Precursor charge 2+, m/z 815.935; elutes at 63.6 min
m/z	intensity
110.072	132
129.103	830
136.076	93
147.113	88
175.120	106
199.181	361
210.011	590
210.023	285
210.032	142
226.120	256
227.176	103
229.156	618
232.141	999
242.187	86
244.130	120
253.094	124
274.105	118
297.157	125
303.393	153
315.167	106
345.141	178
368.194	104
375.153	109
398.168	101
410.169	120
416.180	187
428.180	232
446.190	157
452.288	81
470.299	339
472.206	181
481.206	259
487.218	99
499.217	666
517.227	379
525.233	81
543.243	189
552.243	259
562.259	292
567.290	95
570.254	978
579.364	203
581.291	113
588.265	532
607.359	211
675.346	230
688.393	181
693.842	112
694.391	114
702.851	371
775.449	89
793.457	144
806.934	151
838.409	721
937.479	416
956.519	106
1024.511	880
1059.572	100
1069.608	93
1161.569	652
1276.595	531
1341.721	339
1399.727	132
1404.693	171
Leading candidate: LIKDHSVYLTNDGR
P(correct): 0.99
Close rivals: -
Share of listed intensity explained: 48%
Bonds covered: 10 of 13
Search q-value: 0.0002
Residues the ladder does not order: T10-D12
Peak annotations: y1 = 175.120; y2 = 232.141; y5 = 562.259; y6 = 675.346; y7 = 838.409; y8 = 937.479; y9 = 1024.511; y10 = 1161.569; y10^2+ = 581.291; y11 = 1276.595; y12 = 1404.693; y12^2+ = 702.851; b2 = 227.176; b4 = 470.299; b5 = 607.359; b6 = 694.391; b7 = 793.457; b8 = 956.519; b9 = 1069.608; b12 = 1399.727; y12-18^2+ = 693.842; b4-18 = 452.288; b7-18 = 775.449; a2 = 199.181; a5 = 579.364; parent-18^2+ = 806.934; int(IK) = 242.187; int(KD) = 244.130; int(DH) = 253.094; imm H = 110.072; imm Y = 136.076

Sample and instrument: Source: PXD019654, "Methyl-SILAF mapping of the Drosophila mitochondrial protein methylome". Taxonomy: Drosophila melanogaster. For digestion, trypsin was used. Precursor fragmentation: HCD.